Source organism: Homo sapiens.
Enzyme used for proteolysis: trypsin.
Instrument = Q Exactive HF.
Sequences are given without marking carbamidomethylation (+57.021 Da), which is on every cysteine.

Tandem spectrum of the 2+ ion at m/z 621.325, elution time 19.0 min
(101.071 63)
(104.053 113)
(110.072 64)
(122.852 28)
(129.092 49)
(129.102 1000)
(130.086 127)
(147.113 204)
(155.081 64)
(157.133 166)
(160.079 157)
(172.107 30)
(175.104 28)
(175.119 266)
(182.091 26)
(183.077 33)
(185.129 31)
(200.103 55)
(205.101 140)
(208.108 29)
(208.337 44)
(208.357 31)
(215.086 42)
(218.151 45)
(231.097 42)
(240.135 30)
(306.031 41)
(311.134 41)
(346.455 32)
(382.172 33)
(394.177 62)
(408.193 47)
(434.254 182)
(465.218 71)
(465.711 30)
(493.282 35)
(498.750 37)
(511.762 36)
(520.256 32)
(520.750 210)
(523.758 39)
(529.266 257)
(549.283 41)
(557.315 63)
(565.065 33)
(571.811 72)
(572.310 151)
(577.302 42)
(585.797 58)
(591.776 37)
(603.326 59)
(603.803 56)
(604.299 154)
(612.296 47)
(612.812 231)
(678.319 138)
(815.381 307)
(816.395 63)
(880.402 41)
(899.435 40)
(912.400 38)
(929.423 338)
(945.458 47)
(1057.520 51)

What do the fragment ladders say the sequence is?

From precursor m/z 621.325 and charge 2+, the neutral mass comes to 1240.635 Da.

y ions in order from the C-terminus, measured from water plus a proton (19.018):
y1 175.119: +156.101 = R
y3 434.254: +259.135 = possibly K + M
y4 549.283: +115.029 = D
y5 678.319: +129.036 = E
y6 815.381: +137.062 = H
y7 929.423: +114.042 = N
y8 1057.520: +128.097 = K
The last y ion falls 184.12 short of MH+, which corresponds to possibly A + L/I

So far the sequence reads [gap 184.12]KNHED[gap 259.135]R, with masses in place of the unread parts.

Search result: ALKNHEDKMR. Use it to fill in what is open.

184.12: AL, 184.121 by calculation
259.135: KM, 259.135 by calculation
Calculated mass 1240.635 Da; observed 1240.635 Da.

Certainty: 0.99
Peak annotations:
| m/z | ion |
|---|---|
| 175.119 | y1 |
| 434.254 | y3 |
| 549.283 | y4 |
| 678.319 | y5 |
| 815.381 | y6 |
| 408.193 | y6++ |
| 929.423 | y7 |
| 465.218 | y7++ |
| 1057.520 | y8 |
| 529.266 | y8++ |
| 585.797 | y9++ |
| 185.129 | b2 |
| 912.400 | y7-NH3 |
| 520.256 | y8-H2O++ |
| 520.750 | y8-NH3++ |
| 577.302 | y9-NH3++ |
| 157.133 | a2 |
| 612.812 | parent-NH3++ |
| 104.053 | imm M |
| 110.072 | imm H |